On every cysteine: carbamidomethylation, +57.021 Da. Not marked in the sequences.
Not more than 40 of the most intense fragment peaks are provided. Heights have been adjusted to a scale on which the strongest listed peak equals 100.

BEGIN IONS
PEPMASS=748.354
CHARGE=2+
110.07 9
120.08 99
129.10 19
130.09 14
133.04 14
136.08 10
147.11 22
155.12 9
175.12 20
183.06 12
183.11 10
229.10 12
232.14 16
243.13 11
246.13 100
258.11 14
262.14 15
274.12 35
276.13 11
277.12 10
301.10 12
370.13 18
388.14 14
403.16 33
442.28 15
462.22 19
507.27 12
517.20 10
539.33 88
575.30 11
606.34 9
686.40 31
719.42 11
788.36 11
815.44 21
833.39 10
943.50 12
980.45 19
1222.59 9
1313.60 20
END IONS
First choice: CLELFEELAEDK
ID confidence: high
Modified residues: only the fixed ones
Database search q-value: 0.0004
Marked peaks:
120.08 → imm(F)
129.10 → y(1)-H2O
130.09 → y(1)-NH3
133.04 → a(1)
147.11 → y(1)
243.13 → LE internal
246.13 → a(2)
262.14 → y(2)
274.12 → b(2)
277.12 → FE internal
403.16 → b(3)
462.22 → y(4)
575.30 → y(5)
833.39 → y(7)
980.45 → y(8)
1222.59 → y(10)

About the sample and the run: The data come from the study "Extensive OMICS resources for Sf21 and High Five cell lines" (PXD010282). The study's record names Spodoptera frugiperda and Trichoplusia ni. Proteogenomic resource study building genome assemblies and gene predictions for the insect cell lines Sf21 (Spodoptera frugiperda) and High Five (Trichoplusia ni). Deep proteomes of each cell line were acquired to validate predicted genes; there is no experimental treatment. Sample conditions: strain: Sf21; material: cells; extract: tryptic peptides, high pH reversed-phase prefractionated; method: MaxQuant Andromeda peak list, HCD FTMS. Digest: trypsin. Peaks come from MaxQuant's processed lists, in which most multiply charged fragments are given as 1+.